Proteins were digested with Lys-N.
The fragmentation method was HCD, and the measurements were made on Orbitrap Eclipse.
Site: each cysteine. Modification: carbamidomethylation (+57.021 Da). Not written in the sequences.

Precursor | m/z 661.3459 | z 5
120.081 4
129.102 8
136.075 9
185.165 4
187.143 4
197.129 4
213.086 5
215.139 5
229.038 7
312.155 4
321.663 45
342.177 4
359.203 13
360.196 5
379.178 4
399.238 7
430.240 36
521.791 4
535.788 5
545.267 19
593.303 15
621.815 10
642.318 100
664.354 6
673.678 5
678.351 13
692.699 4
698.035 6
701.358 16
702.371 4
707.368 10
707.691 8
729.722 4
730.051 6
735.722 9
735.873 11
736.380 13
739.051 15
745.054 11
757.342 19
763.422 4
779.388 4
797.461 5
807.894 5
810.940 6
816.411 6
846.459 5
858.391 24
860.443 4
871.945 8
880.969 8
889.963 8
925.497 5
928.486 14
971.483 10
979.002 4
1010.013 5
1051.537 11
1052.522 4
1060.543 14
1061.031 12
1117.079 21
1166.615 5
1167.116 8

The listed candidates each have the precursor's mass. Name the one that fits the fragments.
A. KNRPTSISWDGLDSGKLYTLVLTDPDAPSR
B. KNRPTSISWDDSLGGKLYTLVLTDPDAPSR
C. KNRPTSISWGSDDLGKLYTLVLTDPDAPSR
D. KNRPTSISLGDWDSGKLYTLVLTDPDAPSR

Best fit: A

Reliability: secure, 99%
Peak identities: 642.32 -> y6; 321.66 -> y6²⁺; 430.24 -> y4; 858.39 -> y8; 1117.08 -> b20²⁺; 757.34 -> y7; 545.27 -> y5; 593.30 -> b10²⁺; 1060.54 -> b19²⁺; 928.49 -> b17²⁺; 736.38 -> b13²⁺ M+1; 359.20 -> y3; 678.35 -> b12²⁺; 745.05 -> b20³⁺; 735.87 -> b13²⁺; 1051.54 -> b19-H2O²⁺; 707.37 -> b19³⁺; 971.48 -> y9; 621.82 -> b11²⁺; 136.08 -> Y immonium; 1167.12 -> b21²⁺ M+1; 871.95 -> b16²⁺; 399.24 -> b7²⁺; 1166.62 -> b21²⁺; 797.46 -> b7; 535.79 -> b9²⁺; 1010.01 -> b18²⁺; 215.14 -> int TL; 213.09 -> int DP; 807.89 -> b15²⁺; 673.68 -> b18³⁺; 187.14 -> int TL-CO; 197.13 -> int TL-H2O; 379.18 -> y7²⁺; 1052.52 -> y10-H2O; 342.18 -> y3-NH3; 779.39 -> b14²⁺